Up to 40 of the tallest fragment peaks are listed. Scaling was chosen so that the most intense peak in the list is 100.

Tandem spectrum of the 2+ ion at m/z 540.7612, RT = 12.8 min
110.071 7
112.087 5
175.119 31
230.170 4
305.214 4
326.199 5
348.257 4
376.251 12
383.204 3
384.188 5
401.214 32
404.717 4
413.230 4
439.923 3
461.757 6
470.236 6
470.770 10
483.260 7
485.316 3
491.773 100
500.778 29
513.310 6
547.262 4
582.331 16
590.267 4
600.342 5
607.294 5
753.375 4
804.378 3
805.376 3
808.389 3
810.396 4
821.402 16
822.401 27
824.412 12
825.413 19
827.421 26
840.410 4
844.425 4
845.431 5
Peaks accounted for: 112.087 immonium R-17, 175.119 y1, 384.188 b3, 483.260 b4, 491.773 prec-98^2
Sequence: [Acetyl]-MIPVT[Phospho]ELR (prob. 0.90)
Explained intensity: 33%; Cleavages seen: 3 of 7; Source protein: Volume-regulated anion channel subunit LRRC8A (LRRC8A, Q8IWT6); Protein's organism: Homo sapiens; Stretches of unproven order: M1-P3, T5-L7

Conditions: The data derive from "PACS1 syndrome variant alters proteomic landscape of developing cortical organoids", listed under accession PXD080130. The sample was sourced from Homo sapiens. Recorded for this sample: material: cortical organoids. Proteolysis was carried out with trypsin. Acquisition details: instrument Orbitrap Fusion Lumos, fragmentation HCD.